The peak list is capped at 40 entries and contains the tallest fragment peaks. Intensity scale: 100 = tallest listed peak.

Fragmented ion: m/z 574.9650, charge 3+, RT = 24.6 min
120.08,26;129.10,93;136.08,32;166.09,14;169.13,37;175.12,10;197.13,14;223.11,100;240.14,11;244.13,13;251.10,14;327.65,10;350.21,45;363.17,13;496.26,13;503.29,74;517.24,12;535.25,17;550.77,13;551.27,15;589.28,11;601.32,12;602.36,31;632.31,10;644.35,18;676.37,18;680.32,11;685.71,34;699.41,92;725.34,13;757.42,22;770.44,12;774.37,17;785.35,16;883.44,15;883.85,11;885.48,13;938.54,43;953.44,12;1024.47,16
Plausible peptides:
- SYGGYKEPAAPVSIQR: 0.90
Calculated mass: 1721.8737 Da; Protein match: LIM and SH3 domain protein 1 (LASP1, Q14847); Organism: Homo sapiens; Order not fixed by the main ion series: S1-Y2, G3-E7, P8-A9, S13-Q15
Fragment assignments:
120.08,26 unknown;129.10,93 unknown;136.08,32 immonium Y;166.09,14 unknown;169.13,37 int(PV-CO);175.12,10 y1;197.13,14 int(PV);223.11,100 a2;240.14,11 int(PAA);244.13,13 unknown;251.10,14 b2;327.65,10 unknown;350.21,45 y6(2+);363.17,13 unknown;496.26,13 unknown;503.29,74 y4;517.24,12 unknown;535.25,17 unknown;550.77,13 unknown;551.27,15 unknown;589.28,11 unknown;601.32,12 unknown;602.36,31 y5;632.31,10 unknown;644.35,18 unknown;676.37,18 unknown;680.32,11 unknown;685.71,34 unknown;699.41,92 y6;725.34,13 unknown;757.42,22 unknown;770.44,12 y7;774.37,17 unknown;785.35,16 b7;883.44,15 unknown;883.85,11 unknown;885.48,13 unknown;938.54,43 y9;953.44,12 b9;1024.47,16 b10

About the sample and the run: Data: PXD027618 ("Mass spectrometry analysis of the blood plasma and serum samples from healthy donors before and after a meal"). The sample analysed here came from Homo sapiens. The samples were not digested with a protease. The data come from Q Exactive HF.